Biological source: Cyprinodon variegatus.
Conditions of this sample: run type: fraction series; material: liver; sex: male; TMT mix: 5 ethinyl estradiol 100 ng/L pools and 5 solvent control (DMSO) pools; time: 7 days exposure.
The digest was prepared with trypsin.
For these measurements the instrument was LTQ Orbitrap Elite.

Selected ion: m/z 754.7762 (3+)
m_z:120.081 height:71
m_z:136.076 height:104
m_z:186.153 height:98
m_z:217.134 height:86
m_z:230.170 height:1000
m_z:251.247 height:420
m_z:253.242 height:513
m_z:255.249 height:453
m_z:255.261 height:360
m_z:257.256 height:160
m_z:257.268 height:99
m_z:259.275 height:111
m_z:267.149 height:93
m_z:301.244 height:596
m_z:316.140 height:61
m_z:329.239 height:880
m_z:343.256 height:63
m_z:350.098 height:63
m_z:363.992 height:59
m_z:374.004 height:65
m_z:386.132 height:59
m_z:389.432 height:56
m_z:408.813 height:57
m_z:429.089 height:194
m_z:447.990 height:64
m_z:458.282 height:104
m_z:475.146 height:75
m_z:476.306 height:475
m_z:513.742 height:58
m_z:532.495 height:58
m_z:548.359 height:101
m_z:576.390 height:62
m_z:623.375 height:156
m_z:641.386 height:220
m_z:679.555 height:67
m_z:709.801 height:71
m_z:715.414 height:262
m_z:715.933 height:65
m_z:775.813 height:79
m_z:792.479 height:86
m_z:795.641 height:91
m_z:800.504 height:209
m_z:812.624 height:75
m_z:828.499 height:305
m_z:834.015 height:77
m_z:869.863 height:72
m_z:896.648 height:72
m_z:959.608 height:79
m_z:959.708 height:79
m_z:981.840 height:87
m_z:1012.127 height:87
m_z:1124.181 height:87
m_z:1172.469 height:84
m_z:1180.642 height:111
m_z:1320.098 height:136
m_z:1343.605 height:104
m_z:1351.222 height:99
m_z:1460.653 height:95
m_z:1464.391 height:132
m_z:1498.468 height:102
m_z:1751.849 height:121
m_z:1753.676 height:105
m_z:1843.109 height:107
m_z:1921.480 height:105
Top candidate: [+229.1629]-LDLSGIYPPIATPFTAK[+229.1629] (prob. 90%)
Modifications: a TMT 6/10/11-plex tag on the N-terminus and a TMT 6/10/11-plex tag on K17
Formula: C102[13C]8H174N20[15N]2O28
Theoretical neutral mass: 2261.3077 Da
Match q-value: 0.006
Source protein: 4-hydroxy-2-oxoglutarate aldolase, mitochondrial (A0A3Q2CAN0)
Protein's organism: Cyprinodon variegatus
Residues the ladder does not order: L3-G5, Y7-T12, P13-F14, T15-K17
Peak assignments: 548.359 y3, 792.479 y5, 343.256 b1, 458.282 b2, 715.414 b5, 828.499 b6, 800.504 a6, 120.081 F immonium, 136.076 Y immonium, 230.170 whole tag